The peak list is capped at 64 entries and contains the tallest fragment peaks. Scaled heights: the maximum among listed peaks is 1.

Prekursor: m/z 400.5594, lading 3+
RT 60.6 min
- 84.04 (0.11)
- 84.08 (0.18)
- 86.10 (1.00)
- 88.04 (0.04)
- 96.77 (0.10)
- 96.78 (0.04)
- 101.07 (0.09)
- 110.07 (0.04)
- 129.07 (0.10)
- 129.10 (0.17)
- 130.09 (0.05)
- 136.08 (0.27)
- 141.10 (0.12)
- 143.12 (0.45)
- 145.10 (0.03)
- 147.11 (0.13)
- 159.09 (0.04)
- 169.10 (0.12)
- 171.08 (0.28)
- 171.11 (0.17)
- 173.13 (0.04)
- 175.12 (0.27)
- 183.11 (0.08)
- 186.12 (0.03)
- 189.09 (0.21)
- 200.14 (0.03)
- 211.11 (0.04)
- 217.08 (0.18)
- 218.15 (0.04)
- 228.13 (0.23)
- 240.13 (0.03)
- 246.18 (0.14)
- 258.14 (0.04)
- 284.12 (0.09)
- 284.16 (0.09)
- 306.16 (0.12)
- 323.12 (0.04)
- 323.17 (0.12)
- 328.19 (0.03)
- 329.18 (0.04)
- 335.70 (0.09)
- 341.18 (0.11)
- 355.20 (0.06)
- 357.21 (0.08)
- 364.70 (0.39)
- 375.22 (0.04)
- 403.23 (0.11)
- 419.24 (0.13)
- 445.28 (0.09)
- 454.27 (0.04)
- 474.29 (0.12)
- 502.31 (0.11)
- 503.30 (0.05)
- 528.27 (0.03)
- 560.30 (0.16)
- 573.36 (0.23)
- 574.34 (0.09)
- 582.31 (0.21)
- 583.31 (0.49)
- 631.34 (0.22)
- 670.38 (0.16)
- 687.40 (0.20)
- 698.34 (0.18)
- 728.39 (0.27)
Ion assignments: 147.11: y1 +K, 218.15: y2 +A, 445.28: y4 +VQ, 560.30: y5 +D, 631.34: y6 +A, 728.39: y7 +P, 364.70: y7++, 171.11: b2 +AV, 258.14: b3 +S, 129.10: y1-H2O, 130.09: y1-NH3, 200.14: y2-H2O, 329.18: y3-NH3, 240.13: b3-H2O, 341.18: b4-H2O, 454.27: b5-H2O, 143.12: a2, 284.12: int. PAD, 84.04: immonium Q-NH3, 84.08: immonium K-NH3, 86.10: immonium L/I, 88.04: immonium D, 101.07: immonium Q
Rank 1: AVSTLPADVQAK
Confidence: 0.99
Mods: none
Elemental formula: C52H90N14O18
Precursor error: +0.5 ppm
Bonds covered: 8 of 11
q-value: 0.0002
Source protein: Cell division protein DamX (damX, Q8X826)
Species: Escherichia coli
Order not fixed by the main ion series: A1-V2, T4-L5, V9-Q10
Likely interfering peptide: LNVVEVK (2+), giving 228.13: b2, 246.18: y2, 375.22: y3, 474.29: y4, 573.36: y5, 687.40: y6

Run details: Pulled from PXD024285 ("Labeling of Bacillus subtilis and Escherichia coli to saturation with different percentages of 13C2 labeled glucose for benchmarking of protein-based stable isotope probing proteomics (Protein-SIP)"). Species in the dataset: Escherichia coli and Bacillus subtilis subsp. subtilis 6051-HGW. Sample details: strain: K12; material: cells; medium: M9 minimal medium with glucose; treatment: glucose-2-13C labeling; dose: 0% 13C2 glucose (natural abundance). Protease used: trypsin. Spectra were recorded on Q Exactive Plus using HCD fragmentation.